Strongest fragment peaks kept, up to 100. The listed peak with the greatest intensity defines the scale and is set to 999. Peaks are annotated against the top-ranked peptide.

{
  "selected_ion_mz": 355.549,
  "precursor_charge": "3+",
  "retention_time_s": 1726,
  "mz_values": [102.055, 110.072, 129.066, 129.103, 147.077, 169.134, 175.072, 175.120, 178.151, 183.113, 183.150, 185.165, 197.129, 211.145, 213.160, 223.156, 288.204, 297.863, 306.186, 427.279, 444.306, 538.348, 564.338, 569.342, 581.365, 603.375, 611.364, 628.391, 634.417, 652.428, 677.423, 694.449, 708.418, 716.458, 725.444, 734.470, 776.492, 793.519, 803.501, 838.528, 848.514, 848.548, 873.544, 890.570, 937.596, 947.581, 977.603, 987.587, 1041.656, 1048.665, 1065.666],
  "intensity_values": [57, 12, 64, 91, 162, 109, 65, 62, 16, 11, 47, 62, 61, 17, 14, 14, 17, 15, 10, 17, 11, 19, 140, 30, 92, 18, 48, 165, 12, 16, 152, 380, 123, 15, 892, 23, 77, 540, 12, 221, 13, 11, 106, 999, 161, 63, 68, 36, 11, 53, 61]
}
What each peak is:
m/z 175.120: y_1 +R
m/z 288.204: y_2 +L
m/z 444.306: y_3 +R
m/z 581.365: y_4 +H
m/z 694.449: y_5 +L
m/z 793.519: y_6 +V
m/z 890.570: y_7 +P
m/z 977.603: y_8 +S
m/z 175.072: b_2 +SS
m/z 427.279: y_3-NH3
m/z 564.338: y_4-NH3
m/z 677.423: y_5-NH3
m/z 776.492: y_6-NH3
m/z 873.544: y_7-NH3
m/z 147.077: a_2
m/z 169.134: PV-CO internal
m/z 185.165: VL-CO internal
m/z 197.129: PV internal
m/z 213.160: VL internal
m/z 603.375: PVLHR internal
m/z 716.458: PVLHRL internal
m/z 110.072: Imm-H
ID: SSPVLHRLR
Confidence: almost certain
Other candidates: none found
PTMs: none
Theoretical neutral mass: 1063.6251 Da
Intensity explained: 58%
Cleavages seen: 8 of 8
Protein's organism: Homo sapiens
Precursor neutral mass: 1063.625 Da
Likely co-fragmented peptide: KVIPPIRSR, charge 3, m/z 355.90; its peaks: y_5 628.391, y_6 725.444, y_7 838.528, y_8 937.596

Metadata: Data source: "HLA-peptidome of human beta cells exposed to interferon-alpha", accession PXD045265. The sample was obtained from Homo sapiens. Experimental condition: strain: ECN90 beta-cell line; material: pancreatic beta cells; treatment: interferon-alpha; fraction: even HPLC fractions pool. Measurement was carried out with no protease digestion. Instrument used: Q Exactive HF.